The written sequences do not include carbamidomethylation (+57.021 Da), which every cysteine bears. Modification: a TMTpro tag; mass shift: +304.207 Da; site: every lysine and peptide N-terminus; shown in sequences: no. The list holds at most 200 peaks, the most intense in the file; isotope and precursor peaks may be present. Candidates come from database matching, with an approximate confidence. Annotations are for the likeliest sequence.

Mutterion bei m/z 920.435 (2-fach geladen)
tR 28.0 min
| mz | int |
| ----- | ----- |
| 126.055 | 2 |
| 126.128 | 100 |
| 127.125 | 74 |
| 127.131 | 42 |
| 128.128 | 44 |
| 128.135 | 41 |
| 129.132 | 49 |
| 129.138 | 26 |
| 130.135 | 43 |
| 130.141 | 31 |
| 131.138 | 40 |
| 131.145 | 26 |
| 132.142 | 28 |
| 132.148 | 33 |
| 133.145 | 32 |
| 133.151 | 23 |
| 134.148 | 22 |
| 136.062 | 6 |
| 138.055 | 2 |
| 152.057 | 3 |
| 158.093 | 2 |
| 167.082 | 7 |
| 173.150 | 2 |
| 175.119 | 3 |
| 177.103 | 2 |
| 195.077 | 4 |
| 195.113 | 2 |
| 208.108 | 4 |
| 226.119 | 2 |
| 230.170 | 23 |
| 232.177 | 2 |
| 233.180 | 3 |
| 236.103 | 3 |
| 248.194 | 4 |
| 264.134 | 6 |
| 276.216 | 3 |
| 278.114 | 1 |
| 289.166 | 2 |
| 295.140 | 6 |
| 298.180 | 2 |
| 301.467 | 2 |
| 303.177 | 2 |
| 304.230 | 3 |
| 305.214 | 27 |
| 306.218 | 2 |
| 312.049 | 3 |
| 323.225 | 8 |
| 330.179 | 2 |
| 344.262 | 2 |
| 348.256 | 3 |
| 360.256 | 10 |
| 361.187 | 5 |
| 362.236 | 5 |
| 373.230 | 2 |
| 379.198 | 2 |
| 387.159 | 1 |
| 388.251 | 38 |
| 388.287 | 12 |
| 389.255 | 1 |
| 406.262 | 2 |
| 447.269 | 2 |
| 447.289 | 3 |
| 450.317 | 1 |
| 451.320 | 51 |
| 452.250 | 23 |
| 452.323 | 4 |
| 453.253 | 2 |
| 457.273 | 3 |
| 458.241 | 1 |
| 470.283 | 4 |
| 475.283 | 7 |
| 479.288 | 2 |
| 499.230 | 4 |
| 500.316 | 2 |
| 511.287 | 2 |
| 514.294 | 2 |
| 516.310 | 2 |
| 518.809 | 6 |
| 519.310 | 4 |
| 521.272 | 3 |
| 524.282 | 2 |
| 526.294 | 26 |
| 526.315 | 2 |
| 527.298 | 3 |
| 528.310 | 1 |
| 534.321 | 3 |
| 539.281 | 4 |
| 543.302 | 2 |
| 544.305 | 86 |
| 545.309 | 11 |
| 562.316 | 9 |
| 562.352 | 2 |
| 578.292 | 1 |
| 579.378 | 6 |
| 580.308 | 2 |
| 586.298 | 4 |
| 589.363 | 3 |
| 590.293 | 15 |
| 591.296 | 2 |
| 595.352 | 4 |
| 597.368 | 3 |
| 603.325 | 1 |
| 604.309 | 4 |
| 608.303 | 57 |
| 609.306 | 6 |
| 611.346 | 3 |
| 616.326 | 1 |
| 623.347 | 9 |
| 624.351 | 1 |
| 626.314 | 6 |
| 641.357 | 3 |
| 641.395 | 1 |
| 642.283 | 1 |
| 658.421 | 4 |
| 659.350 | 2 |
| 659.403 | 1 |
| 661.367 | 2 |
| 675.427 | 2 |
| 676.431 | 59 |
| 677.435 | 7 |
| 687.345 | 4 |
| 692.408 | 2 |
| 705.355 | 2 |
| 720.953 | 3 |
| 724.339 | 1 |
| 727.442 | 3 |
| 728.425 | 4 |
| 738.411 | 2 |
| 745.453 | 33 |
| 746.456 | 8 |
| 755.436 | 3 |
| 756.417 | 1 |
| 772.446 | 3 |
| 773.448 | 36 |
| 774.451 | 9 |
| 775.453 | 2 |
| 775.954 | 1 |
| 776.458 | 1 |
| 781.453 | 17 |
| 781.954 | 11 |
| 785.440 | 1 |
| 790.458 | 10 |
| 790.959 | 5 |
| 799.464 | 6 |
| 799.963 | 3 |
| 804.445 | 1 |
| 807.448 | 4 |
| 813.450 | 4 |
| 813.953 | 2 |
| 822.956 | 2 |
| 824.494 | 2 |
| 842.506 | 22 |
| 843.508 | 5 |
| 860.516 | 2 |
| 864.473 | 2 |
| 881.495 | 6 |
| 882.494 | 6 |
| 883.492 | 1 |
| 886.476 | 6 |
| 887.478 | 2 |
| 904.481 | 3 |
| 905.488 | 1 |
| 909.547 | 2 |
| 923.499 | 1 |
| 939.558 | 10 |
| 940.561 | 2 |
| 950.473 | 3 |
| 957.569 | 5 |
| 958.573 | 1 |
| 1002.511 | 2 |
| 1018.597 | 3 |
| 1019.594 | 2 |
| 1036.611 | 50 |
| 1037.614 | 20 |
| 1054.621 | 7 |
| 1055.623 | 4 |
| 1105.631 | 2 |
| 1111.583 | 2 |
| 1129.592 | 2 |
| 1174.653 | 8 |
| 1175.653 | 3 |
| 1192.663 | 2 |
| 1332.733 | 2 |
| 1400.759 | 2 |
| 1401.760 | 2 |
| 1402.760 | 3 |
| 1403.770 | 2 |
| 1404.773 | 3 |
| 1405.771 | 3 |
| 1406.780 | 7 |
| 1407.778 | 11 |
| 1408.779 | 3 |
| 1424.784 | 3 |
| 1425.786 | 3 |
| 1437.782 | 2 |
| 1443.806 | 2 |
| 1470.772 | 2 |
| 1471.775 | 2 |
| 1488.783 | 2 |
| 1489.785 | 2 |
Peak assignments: y1+ +K = 451.320, y2+ +Q = 579.378, y3+ +P = 676.431, b1+ +M(+15.99) = 452.250, b2+ +S = 539.281, y2-NH3+ = 562.352, y3-H2O+ = 658.421, y3-NH3+ = 659.403, y4-H3PO4+ = 745.453, y5-H3PO4+ = 842.506, y6-H3PO4+ = 939.558, y6-H3PO4++ = 470.283, y7-H3PO4+ = 1036.611, y7-H3PO4++ = 518.809, b2-CH4SO+ = 475.283, b2-H2O+ = 521.272, b3-H3PO4+ = 608.303, b3-CH4SO+ = 642.283, b4-H3PO4+ = 705.355, a2+ = 511.287, tag ion = 305.214, reporter = 126.128, reporter = 127.125, reporter = 127.131, reporter = 128.128, reporter = 128.135, reporter = 129.132, reporter = 129.138, reporter = 130.135, reporter = 130.141, reporter = 131.138, reporter = 131.145, reporter = 132.142, reporter = 132.148, reporter = 133.145, reporter = 133.151, reporter = 134.148, tag ion isotope = 306.218, y1+ isotope = 452.323, b1+ isotope = 453.253, y7-H3PO4++ isotope = 519.310, b3-H3PO4+ isotope = 609.306, y3+ isotope = 677.435, y4-H3PO4+ isotope = 746.456, y5-H3PO4+ isotope = 843.508, y6-H3PO4+ isotope = 940.561, y7-H3PO4+ isotope = 1037.614
Possible sequences: {"M(+15.99)SS(+79.97)PPPS(+79.97)PQK": "secure"}
Calculated mass: 1838.8536 Da; Share of listed intensity explained: 60%; Cleavages seen: 5 of 9; Taxon: Mus musculus; Precursor neutral mass: 1838.855 Da; Order not fixed by the main ion series: S3-S7

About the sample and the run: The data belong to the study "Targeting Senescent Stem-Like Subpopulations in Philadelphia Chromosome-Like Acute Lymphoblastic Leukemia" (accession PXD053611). Taxonomy: Mus musculus. The study looks for mechanisms of therapeutic escape in CRLF2-rearranged Ph-like acute lymphoblastic leukemia patient-derived xenografts treated in vivo with the JAK inhibitor ruxolitinib. Leukemia cells harvested at five treatment timepoints from two xenograft models were combined in one TMT16 phosphoproteomics pool. The pool was fractionated, and each run is one fraction. The sample: run type: fraction series; material: leukemia cells from xenograft; health: CRLF2-rearranged Ph-like B-cell acute lymphoblastic leukemia; treatment: ruxolitinib in vivo; extract: TiO2 phosphopeptide enrichment; mixed channels: ruxolitinib 0, 3, 7, 28, 56 days in two xenograft models; fraction: 2. Protein digestion was performed with trypsin. Instrument and fragmentation method: Q Exactive HF, HCD.